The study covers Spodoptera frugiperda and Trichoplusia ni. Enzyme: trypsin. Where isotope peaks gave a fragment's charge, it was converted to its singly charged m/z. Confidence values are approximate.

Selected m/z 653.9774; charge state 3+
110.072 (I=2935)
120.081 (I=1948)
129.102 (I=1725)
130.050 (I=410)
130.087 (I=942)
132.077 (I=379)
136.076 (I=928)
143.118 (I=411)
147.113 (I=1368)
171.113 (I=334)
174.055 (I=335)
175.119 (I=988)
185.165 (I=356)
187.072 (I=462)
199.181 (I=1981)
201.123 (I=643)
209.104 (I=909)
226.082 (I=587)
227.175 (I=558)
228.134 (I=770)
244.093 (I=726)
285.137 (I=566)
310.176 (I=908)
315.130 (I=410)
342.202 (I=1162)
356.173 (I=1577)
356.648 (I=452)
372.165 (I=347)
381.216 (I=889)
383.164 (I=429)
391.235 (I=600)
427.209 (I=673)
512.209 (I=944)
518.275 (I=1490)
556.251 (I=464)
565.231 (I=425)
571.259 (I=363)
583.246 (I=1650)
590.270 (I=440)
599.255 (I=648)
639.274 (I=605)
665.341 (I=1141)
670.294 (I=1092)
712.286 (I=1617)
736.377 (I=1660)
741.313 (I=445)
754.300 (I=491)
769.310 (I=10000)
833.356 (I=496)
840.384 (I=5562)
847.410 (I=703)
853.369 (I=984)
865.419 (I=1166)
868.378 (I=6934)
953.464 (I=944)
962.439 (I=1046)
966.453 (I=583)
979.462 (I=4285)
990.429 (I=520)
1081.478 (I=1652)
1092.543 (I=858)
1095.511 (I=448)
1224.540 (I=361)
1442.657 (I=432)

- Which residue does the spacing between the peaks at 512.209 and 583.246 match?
  Subtraction gives 71.037, which matches the residue mass of alanine (A) (71.037).

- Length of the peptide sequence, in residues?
  17 amino acid residues.

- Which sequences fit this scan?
    [-17.0265]-QRDEAEGVINEAFHAYK - 99%

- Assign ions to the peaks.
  {"147.113": "y1", "310.176": "y2", "381.216": "y3", "518.275": "y4", "665.341": "y5", "736.377": "y6", "865.419": "y7", "979.462": "y8", "1092.543": "y9", "383.164": "b3", "512.209": "b4", "583.246": "b5", "712.286": "b6", "356.648": "b6(2+)", "769.310": "b7", "868.378": "b8", "1095.511": "b10", "1224.540": "b11", "1442.657": "b13", "129.102": "y1-18", "130.087": "y1-17", "847.410": "y7-18", "962.439": "y8-17", "565.231": "b5-18", "741.313": "a7", "840.384": "a8", "187.072": "EG internal", "209.104": "HA internal", "226.082": "NE-18 internal", "228.134": "IN internal", "244.093": "NE internal", "315.130": "NEA internal", "356.173": "AFH internal", "372.165": "HAY internal", "427.209": "AFHA internal", "110.072": "immonium H", "120.081": "immonium F", "136.076": "immonium Y"}